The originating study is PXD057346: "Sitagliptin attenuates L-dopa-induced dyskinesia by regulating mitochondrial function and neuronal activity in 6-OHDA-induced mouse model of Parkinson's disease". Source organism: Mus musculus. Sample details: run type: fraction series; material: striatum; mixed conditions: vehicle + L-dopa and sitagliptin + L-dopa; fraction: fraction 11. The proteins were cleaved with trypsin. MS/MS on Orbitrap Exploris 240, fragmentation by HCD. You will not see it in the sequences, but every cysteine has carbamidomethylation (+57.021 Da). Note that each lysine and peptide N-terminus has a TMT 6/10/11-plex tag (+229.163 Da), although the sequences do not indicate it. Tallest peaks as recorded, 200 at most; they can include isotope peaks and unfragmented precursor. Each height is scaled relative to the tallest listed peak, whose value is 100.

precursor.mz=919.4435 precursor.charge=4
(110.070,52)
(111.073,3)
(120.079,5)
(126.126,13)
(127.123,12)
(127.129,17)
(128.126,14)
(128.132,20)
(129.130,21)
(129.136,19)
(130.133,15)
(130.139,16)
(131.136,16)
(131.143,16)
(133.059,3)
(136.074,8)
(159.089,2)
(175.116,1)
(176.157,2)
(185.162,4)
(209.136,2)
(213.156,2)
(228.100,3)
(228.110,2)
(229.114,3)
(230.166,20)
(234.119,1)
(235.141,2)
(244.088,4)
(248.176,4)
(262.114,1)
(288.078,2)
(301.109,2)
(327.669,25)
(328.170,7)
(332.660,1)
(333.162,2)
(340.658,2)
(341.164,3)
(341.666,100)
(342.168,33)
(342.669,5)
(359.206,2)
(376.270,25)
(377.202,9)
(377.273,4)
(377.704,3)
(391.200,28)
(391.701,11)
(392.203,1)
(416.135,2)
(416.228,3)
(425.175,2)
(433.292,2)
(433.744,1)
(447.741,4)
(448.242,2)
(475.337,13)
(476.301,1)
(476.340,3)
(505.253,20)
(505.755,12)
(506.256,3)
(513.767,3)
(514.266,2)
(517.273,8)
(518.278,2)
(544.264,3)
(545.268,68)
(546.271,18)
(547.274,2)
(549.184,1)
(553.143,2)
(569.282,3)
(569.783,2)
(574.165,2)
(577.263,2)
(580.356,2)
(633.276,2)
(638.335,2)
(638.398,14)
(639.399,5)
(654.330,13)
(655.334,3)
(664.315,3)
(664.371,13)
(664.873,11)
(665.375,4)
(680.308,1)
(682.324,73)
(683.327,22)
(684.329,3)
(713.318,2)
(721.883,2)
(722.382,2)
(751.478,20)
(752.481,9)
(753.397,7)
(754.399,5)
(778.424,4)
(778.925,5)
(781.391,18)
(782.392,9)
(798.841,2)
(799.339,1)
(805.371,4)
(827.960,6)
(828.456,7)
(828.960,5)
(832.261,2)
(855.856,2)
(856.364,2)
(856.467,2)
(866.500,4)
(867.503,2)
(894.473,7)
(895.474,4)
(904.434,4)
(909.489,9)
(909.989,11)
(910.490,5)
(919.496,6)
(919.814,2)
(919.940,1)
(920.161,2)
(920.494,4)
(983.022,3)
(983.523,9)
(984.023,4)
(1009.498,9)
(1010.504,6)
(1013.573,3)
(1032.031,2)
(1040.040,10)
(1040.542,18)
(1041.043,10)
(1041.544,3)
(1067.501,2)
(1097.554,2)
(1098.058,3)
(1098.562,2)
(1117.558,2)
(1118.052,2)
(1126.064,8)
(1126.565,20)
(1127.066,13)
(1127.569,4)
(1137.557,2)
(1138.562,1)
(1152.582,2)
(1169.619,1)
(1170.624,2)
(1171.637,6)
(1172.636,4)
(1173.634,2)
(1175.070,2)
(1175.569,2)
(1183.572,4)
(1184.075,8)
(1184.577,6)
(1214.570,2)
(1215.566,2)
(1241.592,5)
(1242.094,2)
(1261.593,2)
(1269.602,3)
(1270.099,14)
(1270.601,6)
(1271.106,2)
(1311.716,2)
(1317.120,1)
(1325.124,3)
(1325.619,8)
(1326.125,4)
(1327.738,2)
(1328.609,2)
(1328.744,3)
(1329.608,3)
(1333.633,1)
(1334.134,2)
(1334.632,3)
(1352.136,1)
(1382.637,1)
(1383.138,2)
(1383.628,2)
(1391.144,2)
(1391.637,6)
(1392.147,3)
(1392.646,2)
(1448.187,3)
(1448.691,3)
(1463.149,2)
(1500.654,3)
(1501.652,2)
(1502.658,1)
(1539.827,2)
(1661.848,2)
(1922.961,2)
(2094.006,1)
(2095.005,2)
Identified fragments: y1 +K at 376.27, y2 +V at 475.34, y3 +Y at 638.40, y4 +I at 751.48, y5 +D at 866.50, y6 +F at 1013.57, y8 +GT at 1171.64, y9 +R at 1327.74, y9++ at 664.37, y10++ +D at 721.88, y11++ +I at 778.42, y12++ +V at 827.96, y13++ +Y at 909.49, y14++ +F at 983.02, y15++ +N at 1040.04, y16++ +D at 1097.55, y17++ +G at 1126.06, y18++ +D at 1183.57, y20++ +GD at 1269.60, y21++ +Q at 1333.63, y22++ +D at 1391.14, b1 +E at 359.21, b2 +G at 416.23, b3 +E at 545.27, b4 +H at 682.32, b4++ at 341.67, b5 +V at 781.39, b5++ at 391.20, b6 +I at 894.47, b6++ at 447.74, b7 +D at 1009.50, b7++ at 505.25, b8 +Q at 1137.56, b8++ at 569.28, b13++ at 798.84, b14++ +N at 855.86, y17-NH3++ at 1117.56, y18-NH3++ at 1175.07, y21-NH3++ at 1325.12, y22-NH3++ at 1382.64, b4-H2O at 664.32, b4-H2O++ at 332.66, a3 at 517.27, a4 at 654.33, a5 at 753.40, internal VI-CO at 185.16, internal VI at 213.16, internal ID at 229.11, internal NF-CO at 234.12, internal DQ at 244.09, internal NF at 262.11, internal GDD at 288.08, internal DQG at 301.11, internal DQGD at 416.14, internal NFY at 425.18, immonium H at 110.07, immonium F at 120.08, immonium Y at 136.07, whole tag at 230.17, reporter ion at 126.13, reporter ion at 127.12, reporter ion at 127.13, reporter ion at 128.13, reporter ion at 128.13, reporter ion at 129.13, reporter ion at 129.14, reporter ion at 130.13, reporter ion at 130.14, reporter ion at 131.14, reporter ion at 131.14, immonium H isotope at 111.07, b4++ isotope at 342.17, b4++ 2nd isotope at 342.67, y1 isotope at 377.27, b5++ isotope at 391.70, b5++ 2nd isotope at 392.20, b6++ isotope at 448.24, y2 isotope at 476.34, b7++ isotope at 505.76, b7++ 2nd isotope at 506.26, a3 isotope at 518.28, b3 isotope at 546.27, b3 2nd isotope at 547.27, b8++ isotope at 569.78, y3 isotope at 639.40, a4 isotope at 655.33, y9++ isotope at 664.87, y9++ 2nd isotope at 665.38, b4 isotope at 683.33, b4 2nd isotope at 684.33, y10++ isotope at 722.38, y4 isotope at 752.48, a5 isotope at 754.40, y11++ isotope at 778.93, b5 isotope at 782.39, b13++ isotope at 799.34, y12++ isotope at 828.46, y12++ 2nd isotope at 828.96, b14++ isotope at 856.36, y5 isotope at 867.50, b6 isotope at 895.47, y13++ isotope at 909.99, y13++ 2nd isotope at 910.49, b7 isotope at 1010.50, y15++ isotope at 1040.54, y15++ 2nd isotope at 1041.04, y15++ 3rd isotope at 1041.54, y16++ isotope at 1098.06, y16++ 2nd isotope at 1098.56, y17-NH3++ isotope at 1118.05, y17++ isotope at 1126.57, y17++ 2nd isotope at 1127.07, y17++ 3rd isotope at 1127.57, b8 isotope at 1138.56, y8 isotope at 1172.64, y8 2nd isotope at 1173.63, y18-NH3++ isotope at 1175.57, y18++ isotope at 1184.08, y18++ 2nd isotope at 1184.58, y21-NH3++ isotope at 1325.62, y21-NH3++ 2nd isotope at 1326.13, y9 isotope at 1328.74, y21++ isotope at 1334.13, y21++ 2nd isotope at 1334.63, y22-NH3++ isotope at 1383.14, y22-NH3++ 2nd isotope at 1383.63, y22++ isotope at 1391.64, y22++ 2nd isotope at 1392.15, y22++ 3rd isotope at 1392.65
Peptide candidates: {"EGEHVIDQGDDGDNFYVIDRGTFDIYVK": "almost certain, 99%"}
Modifications: only the fixed ones
Formula: C158[13C]8H246N38[15N]2O54
Calculated mass: 3673.7942 Da
Error: -13.4 ppm
Bond coverage: 25 of 27
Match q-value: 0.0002
Protein match: cAMP-dependent protein kinase type II-beta regulatory subunit (Prkar2b, P31324)
Residues: 175-202
Order taken from the database: G9-D10, G21-T22